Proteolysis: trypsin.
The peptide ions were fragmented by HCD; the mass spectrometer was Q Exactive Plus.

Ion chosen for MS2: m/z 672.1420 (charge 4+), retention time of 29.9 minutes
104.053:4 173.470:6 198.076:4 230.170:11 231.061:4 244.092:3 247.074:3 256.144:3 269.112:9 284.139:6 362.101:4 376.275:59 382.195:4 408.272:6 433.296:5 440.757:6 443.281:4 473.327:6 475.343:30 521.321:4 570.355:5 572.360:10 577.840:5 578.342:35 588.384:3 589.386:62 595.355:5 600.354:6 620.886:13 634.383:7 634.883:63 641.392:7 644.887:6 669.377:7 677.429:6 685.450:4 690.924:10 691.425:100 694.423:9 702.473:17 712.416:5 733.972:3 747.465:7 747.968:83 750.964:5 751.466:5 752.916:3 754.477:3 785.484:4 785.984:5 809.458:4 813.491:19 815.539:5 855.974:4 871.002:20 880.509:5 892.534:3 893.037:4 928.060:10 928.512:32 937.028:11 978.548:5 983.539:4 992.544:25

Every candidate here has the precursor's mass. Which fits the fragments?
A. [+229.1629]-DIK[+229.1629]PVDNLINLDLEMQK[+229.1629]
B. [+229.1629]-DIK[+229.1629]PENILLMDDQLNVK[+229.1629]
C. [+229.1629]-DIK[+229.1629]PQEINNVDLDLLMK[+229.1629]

It's B: [+229.1629]-DIK[+229.1629]PENILLMDDQLNVK[+229.1629].

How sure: 99%
Explained peaks: immonium M 104.05 | whole tag 230.17 | int(DD) 231.06 | int(EN) 244.09 | int(MD) 247.07 | int(MDD) 362.10 | y1 376.28 | b3(2+) 408.27 | y2 475.34 | b5(2+) 521.32 | y3-NH3 572.36 | b6(2+) 578.34 | y3 589.39 | b7(2+) 634.88 | y4-NH3 685.45 | b8(2+) 691.43 | y4 702.47 | b9(2+) 747.97 | b10(2+) 813.49 | b3 815.54 | b11(2+) 871.00 | b12(2+) 928.51 | b13-H2O(2+) 983.54 | b13(2+) 992.54